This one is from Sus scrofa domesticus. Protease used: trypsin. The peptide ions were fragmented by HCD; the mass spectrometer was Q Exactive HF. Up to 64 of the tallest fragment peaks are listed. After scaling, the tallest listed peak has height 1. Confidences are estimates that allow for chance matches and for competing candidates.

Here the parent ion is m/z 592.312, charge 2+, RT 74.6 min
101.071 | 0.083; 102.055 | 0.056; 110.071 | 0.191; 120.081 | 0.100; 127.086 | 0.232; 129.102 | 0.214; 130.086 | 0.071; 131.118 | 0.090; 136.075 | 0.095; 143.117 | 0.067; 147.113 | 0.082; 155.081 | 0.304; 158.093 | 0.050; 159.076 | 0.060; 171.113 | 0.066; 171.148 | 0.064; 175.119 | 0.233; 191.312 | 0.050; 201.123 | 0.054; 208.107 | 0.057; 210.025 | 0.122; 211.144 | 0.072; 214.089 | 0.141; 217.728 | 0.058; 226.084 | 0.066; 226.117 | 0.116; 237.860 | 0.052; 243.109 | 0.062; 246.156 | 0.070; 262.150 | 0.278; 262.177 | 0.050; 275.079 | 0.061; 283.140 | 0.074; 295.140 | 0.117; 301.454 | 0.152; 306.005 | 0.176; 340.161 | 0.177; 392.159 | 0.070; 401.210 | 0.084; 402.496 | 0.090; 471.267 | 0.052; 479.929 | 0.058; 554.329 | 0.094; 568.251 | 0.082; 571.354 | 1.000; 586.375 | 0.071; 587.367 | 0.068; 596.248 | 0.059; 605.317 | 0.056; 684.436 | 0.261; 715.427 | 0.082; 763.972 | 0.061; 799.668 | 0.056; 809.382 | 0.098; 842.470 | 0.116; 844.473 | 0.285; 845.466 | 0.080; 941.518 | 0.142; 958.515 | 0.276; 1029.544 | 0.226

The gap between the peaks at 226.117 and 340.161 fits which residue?
The two peaks differ by 114.044; this matches asparagine (N), residue mass 114.043.

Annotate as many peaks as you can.
y1 +R 175.119, y2 +S 262.150, y5 +PIV 571.354, y6 +I 684.436, y7 +C[Carbamidomethyl] 844.473, y8 +N 958.515, y9 +A 1029.544, b2 +GP 155.081, b3 +A 226.117, b4 +N 340.161, y1-NH3 158.093, y5-NH3 554.329, b3-H2O 208.107, b6-NH3 596.248, a2 127.086, internal-IP 211.144, internal-NC[Carbamidomethyl] 275.079, internal-PAN 283.140

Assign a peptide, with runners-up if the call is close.
GPANC[Carbamidomethyl]IPIVSR - firm

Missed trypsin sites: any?
The peptide contains none.

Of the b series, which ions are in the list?
b2, b3 and b4.

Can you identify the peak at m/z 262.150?
m/z 262.150 is due to y2, that is, the last 2 residues (SR), charge 1+.

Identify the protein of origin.
Peptidoglycan-recognition protein (A0A4X1W2B2), residues 53 to 63 (not unique: other genes encoding it, 2).